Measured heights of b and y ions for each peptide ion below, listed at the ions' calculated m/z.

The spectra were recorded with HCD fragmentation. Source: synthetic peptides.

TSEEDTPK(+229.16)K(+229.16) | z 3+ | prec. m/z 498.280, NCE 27
mz 189.087, RelativeIntensity 26, id b2
mz 318.130, RelativeIntensity 6, id b3
mz 367.270, RelativeIntensity 3, id y2^2
mz 376.276, RelativeIntensity 6, id y1
mz 415.797, RelativeIntensity 100, id y3^2
mz 447.172, RelativeIntensity 3, id b4
mz 466.321, RelativeIntensity 41, id y4^2
mz 523.834, RelativeIntensity 48, id y5^2
mz 562.199, RelativeIntensity 3, id b5
mz 588.355, RelativeIntensity 61, id y6^2
mz 652.877, RelativeIntensity 62, id y7^2
mz 663.247, RelativeIntensity 3, id b6
mz 696.393, RelativeIntensity 13, id y8^2

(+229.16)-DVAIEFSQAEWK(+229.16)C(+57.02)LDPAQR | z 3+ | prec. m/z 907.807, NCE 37
mz 175.119, RelativeIntensity 10, id y1
mz 303.178, RelativeIntensity 1, id y2
mz 345.197, RelativeIntensity 17, id b1
mz 444.266, RelativeIntensity 10, id b2
mz 471.267, RelativeIntensity 100, id y4
mz 515.303, RelativeIntensity 16, id b3
mz 628.387, RelativeIntensity 9, id b4
mz 701.877, RelativeIntensity 2, id y9^2
mz 757.429, RelativeIntensity 11, id b5
mz 859.409, RelativeIntensity 2, id y7
mz 904.498, RelativeIntensity 4, id b6
mz 932.006, RelativeIntensity 2, id b12^2
mz 991.530, RelativeIntensity 2, id b7
mz 1012.022, RelativeIntensity 1, id b13^2
mz 1119.588, RelativeIntensity 2, id b8
mz 1190.625, RelativeIntensity 2, id b9
mz 1319.668, RelativeIntensity 1, id b10

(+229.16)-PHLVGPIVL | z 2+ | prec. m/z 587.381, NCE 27
mz 231.170, RelativeIntensity 9, id y2
mz 338.721, RelativeIntensity 1, id b4^2
mz 367.232, RelativeIntensity 15, id b5^2
mz 415.758, RelativeIntensity 16, id b6^2
mz 441.307, RelativeIntensity 3, id y4
mz 464.282, RelativeIntensity 3, id b2
mz 472.300, RelativeIntensity 100, id b7^2
mz 498.329, RelativeIntensity 4, id y5
mz 521.834, RelativeIntensity 53, id b8^2
mz 577.366, RelativeIntensity 5, id b3
mz 676.434, RelativeIntensity 14, id b4
mz 733.456, RelativeIntensity 7, id b5
mz 943.593, RelativeIntensity 6, id b7

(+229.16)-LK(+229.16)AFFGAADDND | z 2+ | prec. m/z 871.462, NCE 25
mz 248.088, RelativeIntensity 8, id y2
mz 343.254, RelativeIntensity 15, id b1
mz 363.115, RelativeIntensity 4, id y3
mz 478.142, RelativeIntensity 4, id y4
mz 549.179, RelativeIntensity 4, id y5
mz 561.857, RelativeIntensity 9, id b6^2
mz 597.376, RelativeIntensity 26, id b7^2
mz 632.895, RelativeIntensity 33, id b8^2
mz 677.237, RelativeIntensity 6, id y7
mz 690.408, RelativeIntensity 81, id b9^2
mz 700.512, RelativeIntensity 10, id b2
mz 747.922, RelativeIntensity 100, id b10^2
mz 771.549, RelativeIntensity 7, id b3
mz 804.943, RelativeIntensity 42, id b11^2
mz 824.306, RelativeIntensity 6, id y8
mz 918.618, RelativeIntensity 14, id b4
mz 1065.686, RelativeIntensity 11, id b5
mz 1122.708, RelativeIntensity 5, id b6
mz 1193.745, RelativeIntensity 9, id b7
mz 1264.782, RelativeIntensity 5, id b8
mz 1379.809, RelativeIntensity 4, id b9
mz 1399.669, RelativeIntensity 6, id y11

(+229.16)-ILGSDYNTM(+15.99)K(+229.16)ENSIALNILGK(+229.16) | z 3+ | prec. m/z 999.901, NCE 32
mz 343.254, RelativeIntensity 86, id b1
mz 376.276, RelativeIntensity 57, id y1
mz 433.297, RelativeIntensity 100, id y2
mz 456.338, RelativeIntensity 43, id b2
mz 513.360, RelativeIntensity 14, id b3
mz 546.381, RelativeIntensity 86, id y3
mz 659.465, RelativeIntensity 29, id y4
mz 715.419, RelativeIntensity 71, id b5
mz 773.508, RelativeIntensity 71, id y5
mz 799.437, RelativeIntensity 14, id b10^2
mz 863.958, RelativeIntensity 29, id b11^2
mz 879.548, RelativeIntensity 14, id y12^2
mz 886.592, RelativeIntensity 43, id y6
mz 957.629, RelativeIntensity 57, id y7
mz 964.495, RelativeIntensity 43, id b13^2
mz 1021.037, RelativeIntensity 43, id b14^2
mz 1056.556, RelativeIntensity 43, id b15^2
mz 1113.098, RelativeIntensity 29, id b16^2
mz 1142.143, RelativeIntensity 14, id y16^2
mz 1170.120, RelativeIntensity 14, id b17^2
mz 1226.661, RelativeIntensity 14, id b18^2

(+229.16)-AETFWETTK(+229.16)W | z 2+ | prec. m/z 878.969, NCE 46
mz 301.207, RelativeIntensity 57, id b1
mz 430.250, RelativeIntensity 100, id b2
mz 531.298, RelativeIntensity 84, id b3
mz 562.355, RelativeIntensity 17, id y2
mz 663.403, RelativeIntensity 9, id y3
mz 678.366, RelativeIntensity 55, id b4
mz 764.450, RelativeIntensity 10, id y4
mz 864.445, RelativeIntensity 18, id b5
mz 893.493, RelativeIntensity 7, id y5
mz 993.488, RelativeIntensity 17, id b6
mz 1079.572, RelativeIntensity 3, id y6
mz 1094.536, RelativeIntensity 3, id b7
mz 1226.641, RelativeIntensity 1, id y7

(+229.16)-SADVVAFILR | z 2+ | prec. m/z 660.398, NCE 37
mz 175.119, RelativeIntensity 100, id y1
mz 288.203, RelativeIntensity 11, id y2
mz 317.202, RelativeIntensity 22, id b1
mz 388.239, RelativeIntensity 10, id b2
mz 401.287, RelativeIntensity 4, id y3
mz 503.266, RelativeIntensity 77, id b3
mz 548.355, RelativeIntensity 5, id y4
mz 602.335, RelativeIntensity 47, id b4
mz 619.393, RelativeIntensity 9, id y5
mz 701.403, RelativeIntensity 44, id b5
mz 718.461, RelativeIntensity 7, id y6
mz 772.440, RelativeIntensity 88, id b6
mz 817.529, RelativeIntensity 34, id y7
mz 919.509, RelativeIntensity 44, id b7
mz 932.556, RelativeIntensity 6, id y8
mz 1003.594, RelativeIntensity 9, id y9
mz 1032.593, RelativeIntensity 8, id b8

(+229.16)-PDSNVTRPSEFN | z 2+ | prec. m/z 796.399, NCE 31
mz 442.250, RelativeIntensity 100, id b2
mz 500.275, RelativeIntensity 46, id b7^2
mz 529.282, RelativeIntensity 5, id b3
mz 592.317, RelativeIntensity 6, id b9^2
mz 593.257, RelativeIntensity 23, id y5
mz 643.325, RelativeIntensity 15, id b4
mz 656.838, RelativeIntensity 44, id b10^2
mz 730.373, RelativeIntensity 20, id b11^2
mz 742.393, RelativeIntensity 20, id b5
mz 749.358, RelativeIntensity 8, id y6
mz 843.441, RelativeIntensity 10, id b6
mz 850.405, RelativeIntensity 10, id y7
mz 949.474, RelativeIntensity 4, id y8
mz 999.542, RelativeIntensity 8, id b7
mz 1063.517, RelativeIntensity 5, id y9
mz 1150.549, RelativeIntensity 51, id y10
mz 1265.576, RelativeIntensity 4, id y11

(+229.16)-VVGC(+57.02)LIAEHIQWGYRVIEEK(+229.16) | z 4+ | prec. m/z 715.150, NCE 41
mz 329.239, RelativeIntensity 27, id b1
mz 376.276, RelativeIntensity 39, id y1
mz 428.307, RelativeIntensity 26, id b2
mz 485.328, RelativeIntensity 25, id b3
mz 505.318, RelativeIntensity 22, id y2
mz 583.343, RelativeIntensity 4, id y7^2
mz 596.332, RelativeIntensity 11, id y12^3
mz 604.837, RelativeIntensity 22, id b9^2
mz 611.853, RelativeIntensity 22, id y8^2
mz 634.361, RelativeIntensity 19, id y3
mz 645.359, RelativeIntensity 100, id b4
mz 661.379, RelativeIntensity 5, id b10^2
mz 704.893, RelativeIntensity 30, id y9^2
mz 747.445, RelativeIntensity 16, id y4
mz 758.443, RelativeIntensity 97, id b5
mz 768.922, RelativeIntensity 61, id y10^2
mz 825.464, RelativeIntensity 57, id y11^2
mz 846.513, RelativeIntensity 12, id y5
mz 871.527, RelativeIntensity 30, id b6
mz 893.994, RelativeIntensity 27, id y12^2
mz 942.564, RelativeIntensity 23, id b7
mz 958.515, RelativeIntensity 16, id y13^2
mz 994.034, RelativeIntensity 23, id y14^2
mz 1050.576, RelativeIntensity 5, id y15^2
mz 1071.607, RelativeIntensity 29, id b8

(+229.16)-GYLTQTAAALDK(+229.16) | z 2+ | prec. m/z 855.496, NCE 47
mz 287.192, RelativeIntensity 100, id b1
mz 376.276, RelativeIntensity 69, id y1
mz 450.255, RelativeIntensity 92, id b2
mz 491.303, RelativeIntensity 12, id y2
mz 563.339, RelativeIntensity 37, id b3
mz 604.387, RelativeIntensity 6, id y3
mz 664.387, RelativeIntensity 17, id b4
mz 675.424, RelativeIntensity 5, id y4
mz 746.461, RelativeIntensity 4, id y5
mz 792.445, RelativeIntensity 12, id b5
mz 817.498, RelativeIntensity 2, id y6
mz 893.493, RelativeIntensity 7, id b6
mz 918.546, RelativeIntensity 2, id y7
mz 964.530, RelativeIntensity 5, id b7
mz 1035.567, RelativeIntensity 3, id b8

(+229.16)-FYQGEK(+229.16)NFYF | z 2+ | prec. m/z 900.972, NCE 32
mz 377.239, RelativeIntensity 44, id b1
mz 540.302, RelativeIntensity 28, id b2
mz 606.345, RelativeIntensity 19, id b6^2
mz 663.366, RelativeIntensity 64, id b7^2
mz 668.361, RelativeIntensity 30, id b3
mz 725.382, RelativeIntensity 8, id b4
mz 736.901, RelativeIntensity 98, id b8^2
mz 818.432, RelativeIntensity 100, id b9^2
mz 854.425, RelativeIntensity 27, id b5
mz 947.519, RelativeIntensity 27, id y5
mz 1076.561, RelativeIntensity 6, id y6
mz 1133.583, RelativeIntensity 41, id y7
mz 1211.682, RelativeIntensity 3, id b6
mz 1261.641, RelativeIntensity 22, id y8
mz 1325.725, RelativeIntensity 3, id b7
mz 1424.705, RelativeIntensity 40, id y9

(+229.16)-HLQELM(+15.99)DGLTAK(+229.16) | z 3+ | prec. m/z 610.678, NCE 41
mz 184.118, RelativeIntensity 2, id b1^2
mz 240.660, RelativeIntensity 3, id b2^2
mz 304.690, RelativeIntensity 54, id b3^2
mz 367.229, RelativeIntensity 79, id b1
mz 369.211, RelativeIntensity 79, id b4^2
mz 376.276, RelativeIntensity 73, id y1
mz 417.250, RelativeIntensity 6, id y6^2
mz 425.753, RelativeIntensity 16, id b5^2
mz 447.313, RelativeIntensity 76, id y2
mz 480.313, RelativeIntensity 67, id b2
mz 490.768, RelativeIntensity 2, id y7^2
mz 499.271, RelativeIntensity 5, id b6^2
mz 548.361, RelativeIntensity 100, id y3
mz 556.784, RelativeIntensity 4, id b7^2
mz 585.295, RelativeIntensity 1, id b8^2
mz 608.372, RelativeIntensity 48, id b3
mz 661.445, RelativeIntensity 15, id y4
mz 718.466, RelativeIntensity 20, id y5
mz 737.414, RelativeIntensity 77, id b4
mz 833.493, RelativeIntensity 20, id y6
mz 850.498, RelativeIntensity 22, id b5
mz 980.528, RelativeIntensity 1, id y7
mz 997.534, RelativeIntensity 1, id b6
mz 1112.561, RelativeIntensity 1, id b7
mz 1169.582, RelativeIntensity 2, id b8